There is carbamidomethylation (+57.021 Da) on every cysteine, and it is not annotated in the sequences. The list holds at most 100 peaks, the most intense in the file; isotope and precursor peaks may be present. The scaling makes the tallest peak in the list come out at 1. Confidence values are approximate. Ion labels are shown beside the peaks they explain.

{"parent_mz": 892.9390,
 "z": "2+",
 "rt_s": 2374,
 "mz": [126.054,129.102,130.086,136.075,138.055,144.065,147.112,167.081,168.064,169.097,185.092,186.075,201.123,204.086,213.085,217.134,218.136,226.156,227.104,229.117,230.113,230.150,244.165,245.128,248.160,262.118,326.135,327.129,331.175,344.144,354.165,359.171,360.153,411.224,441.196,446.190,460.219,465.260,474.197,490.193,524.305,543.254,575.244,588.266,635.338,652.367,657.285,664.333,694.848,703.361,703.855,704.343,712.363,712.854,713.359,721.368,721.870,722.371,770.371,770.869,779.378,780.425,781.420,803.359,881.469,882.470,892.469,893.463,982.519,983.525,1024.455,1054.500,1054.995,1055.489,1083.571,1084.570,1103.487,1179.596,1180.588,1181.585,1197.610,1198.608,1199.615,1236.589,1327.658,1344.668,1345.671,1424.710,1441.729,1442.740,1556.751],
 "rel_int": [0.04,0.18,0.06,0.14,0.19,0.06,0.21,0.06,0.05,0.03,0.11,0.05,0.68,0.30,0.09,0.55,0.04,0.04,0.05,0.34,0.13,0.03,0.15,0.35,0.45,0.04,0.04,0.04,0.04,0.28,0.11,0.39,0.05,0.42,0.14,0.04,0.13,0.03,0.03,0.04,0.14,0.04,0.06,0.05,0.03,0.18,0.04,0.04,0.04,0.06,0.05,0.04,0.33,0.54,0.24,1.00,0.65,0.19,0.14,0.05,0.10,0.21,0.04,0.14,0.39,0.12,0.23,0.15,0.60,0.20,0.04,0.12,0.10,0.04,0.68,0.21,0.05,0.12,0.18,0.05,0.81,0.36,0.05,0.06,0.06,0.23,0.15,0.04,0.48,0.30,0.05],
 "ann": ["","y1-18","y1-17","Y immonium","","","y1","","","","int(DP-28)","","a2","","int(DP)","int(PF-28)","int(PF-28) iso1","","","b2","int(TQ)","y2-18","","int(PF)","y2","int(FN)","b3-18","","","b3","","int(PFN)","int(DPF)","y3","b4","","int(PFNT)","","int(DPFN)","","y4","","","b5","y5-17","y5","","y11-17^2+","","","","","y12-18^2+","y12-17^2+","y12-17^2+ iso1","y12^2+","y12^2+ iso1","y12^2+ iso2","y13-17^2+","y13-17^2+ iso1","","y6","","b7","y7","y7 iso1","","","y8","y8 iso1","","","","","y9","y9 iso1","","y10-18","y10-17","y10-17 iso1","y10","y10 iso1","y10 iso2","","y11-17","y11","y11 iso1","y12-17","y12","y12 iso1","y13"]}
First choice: DLDPFNTTTQQLYTK
Confidence: 99%
PTMs: none | Molecular formula: C79H121N19O28 | Monoisotopic mass: 1783.8628 Da | Mass error: +0.3 ppm | Explained intensity: 84% | Bonds covered: 13 of 14 | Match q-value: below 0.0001 | From protein: Rab GDP dissociation inhibitor (NEZAVI_LOCUS9817, A0A9P0MPW0) | Organism: Nezara viridula | Residues whose order the peaks leave open: D1-L2

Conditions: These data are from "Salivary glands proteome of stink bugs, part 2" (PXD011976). Organism of origin: Nezara viridula. Conditions of this sample: material: salivary glands; sex and stage: mature female; extract: soluble protein extract, trypsin digest. The proteins had been digested by trypsin. Recorded on Q Exactive Plus.